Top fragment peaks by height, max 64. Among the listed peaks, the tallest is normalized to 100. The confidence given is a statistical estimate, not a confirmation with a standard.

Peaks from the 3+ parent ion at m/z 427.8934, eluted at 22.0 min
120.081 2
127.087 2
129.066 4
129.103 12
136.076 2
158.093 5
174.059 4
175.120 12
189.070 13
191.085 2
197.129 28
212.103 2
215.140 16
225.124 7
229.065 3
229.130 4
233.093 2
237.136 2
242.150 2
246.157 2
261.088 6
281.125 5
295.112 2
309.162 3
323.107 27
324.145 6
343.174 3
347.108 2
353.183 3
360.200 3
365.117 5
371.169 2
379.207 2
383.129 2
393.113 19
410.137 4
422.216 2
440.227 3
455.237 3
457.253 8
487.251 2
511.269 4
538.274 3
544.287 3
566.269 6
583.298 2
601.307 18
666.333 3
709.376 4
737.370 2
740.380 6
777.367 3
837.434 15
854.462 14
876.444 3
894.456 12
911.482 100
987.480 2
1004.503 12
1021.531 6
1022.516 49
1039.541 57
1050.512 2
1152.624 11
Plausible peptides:
1. ELQGPRGSPNAR (99%)
Modifications: none
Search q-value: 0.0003
Protein: Nucleolin (NCL, P19338)
Protein's organism: Homo sapiens
Neutral mass: 1280.658 Da
Ion assignments:
| m/z | ion |
|---|---|
| 175.120 | y1 |
| 246.157 | y2 |
| 360.200 | y3 |
| 457.253 | y4 |
| 229.130 | y4(2+) |
| 544.287 | y5 |
| 601.307 | y6 |
| 379.207 | y7(2+) |
| 854.462 | y8 |
| 911.482 | y9 |
| 1039.541 | y10 |
| 1152.624 | y11 |
| 158.093 | y1-NH3 |
| 343.174 | y3-NH3 |
| 440.227 | y4-NH3 |
| 583.298 | y6-H2O |
| 740.380 | y7-NH3 |
| 837.434 | y8-NH3 |
| 894.456 | y9-NH3 |
| 1021.531 | y10-H2O |
| 1022.516 | y10-NH3 |
| 511.269 | y10-H2O(2+) |
| 225.124 | b2-H2O |
| 353.183 | b3-H2O |
| 215.140 | a2 |
| 422.216 | precursor-NH3(3+) |
| 212.103 | internal PN |
| 242.150 | internal LQ |

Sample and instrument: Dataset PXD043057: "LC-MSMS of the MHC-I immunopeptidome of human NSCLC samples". This sample is of Homo sapiens origin. Sample conditions: material: lung tumor tissue; clinical group: non-small cell lung carcinoma; extract: MHC class I immunoprecipitation (W6/32), eluted peptides. Which protease was used? None; the peptides were measured undigested. Acquired on orbitrap.